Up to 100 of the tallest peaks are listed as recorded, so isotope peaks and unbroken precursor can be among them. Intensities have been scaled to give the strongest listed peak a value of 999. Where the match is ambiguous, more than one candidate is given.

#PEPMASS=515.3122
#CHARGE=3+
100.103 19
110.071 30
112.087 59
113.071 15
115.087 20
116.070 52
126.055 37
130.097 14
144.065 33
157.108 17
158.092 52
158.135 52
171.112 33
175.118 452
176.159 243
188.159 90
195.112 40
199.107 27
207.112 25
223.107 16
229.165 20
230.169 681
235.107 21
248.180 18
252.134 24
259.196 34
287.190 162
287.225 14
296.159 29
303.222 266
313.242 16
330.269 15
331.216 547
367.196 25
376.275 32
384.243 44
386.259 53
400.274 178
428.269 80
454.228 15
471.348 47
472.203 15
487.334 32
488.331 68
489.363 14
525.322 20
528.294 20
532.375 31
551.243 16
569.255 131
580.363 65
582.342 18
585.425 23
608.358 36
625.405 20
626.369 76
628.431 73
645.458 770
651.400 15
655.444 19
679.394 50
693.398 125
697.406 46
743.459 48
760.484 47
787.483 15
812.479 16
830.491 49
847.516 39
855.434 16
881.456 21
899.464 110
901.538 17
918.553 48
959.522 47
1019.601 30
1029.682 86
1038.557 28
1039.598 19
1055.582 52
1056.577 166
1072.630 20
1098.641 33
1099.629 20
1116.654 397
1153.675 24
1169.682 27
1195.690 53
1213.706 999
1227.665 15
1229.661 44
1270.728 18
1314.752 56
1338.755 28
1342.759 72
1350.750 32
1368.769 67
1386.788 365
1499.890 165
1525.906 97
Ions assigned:
ion	m/z
y_9+	1213.71
y_3+	645.46
cleaved tag	230.17
b_1+	331.22
y_1+	175.12
y_8+	1116.65
a_1+	303.22
a_2+	400.27
int PPTASD	569.26
b_7+	899.46
b_2+	428.27
b_4+	626.37
y_3-NH3+	628.43
Imm-R-NH3	112.09
y_9-H2O+	1195.69
y_1-NH3+	158.09
b_5-H2O+	679.39
y_5-NH3+	830.49
y_4-NH3+	743.46
y_6+	918.55
y_4+	760.48
int LK[TMT6plex]	471.35
b_5+	697.41
int PP	195.11
y_5+	847.52
b_4-H2O+	608.36
y_8-H2O+	1098.64
int PT-CO	171.11
y_2+	532.38
y_7+	1019.60
int PPT	296.16
int PT	199.11
int PPTA	367.20
b_7-H2O+	881.46
y_8-NH3+	1099.63
b_3+	525.32
y_1-H2O+	157.11
int PTASD	472.20
int PPTAS	454.23
Best hit: [TMT6plex]-TPPTASDLK[TMT6plex]R
Est. probability: 99%
PTMs: a TMT 6/10/11-plex tag on the N-terminus and a TMT 6/10/11-plex tag on K9; Molecular formula: C62[13C]8H120N16[15N]2O20; Calculated mass: 1542.9135 Da; Precursor mass error: +0.8 ppm; Share of listed intensity explained: 65%; Bonds covered: 9 of 9; From protein: VWFA domain-containing protein (NEMVEDRAFT_v1g207953, A7S7E3); Protein positions: 7628-7637; Measured neutral mass: 1542.915 Da; Residues whose order the peaks leave open: none

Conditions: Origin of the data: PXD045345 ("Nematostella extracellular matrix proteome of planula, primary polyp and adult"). The origin of the sample is Nematostella vectensis. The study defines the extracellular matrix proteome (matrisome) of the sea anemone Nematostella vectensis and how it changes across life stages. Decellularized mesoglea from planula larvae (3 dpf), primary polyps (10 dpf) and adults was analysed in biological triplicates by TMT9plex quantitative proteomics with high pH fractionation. The sample: material: decellularized mesoglea (extracellular matrix). For digestion, trypsin was used. Note that the instrument was Q Exactive.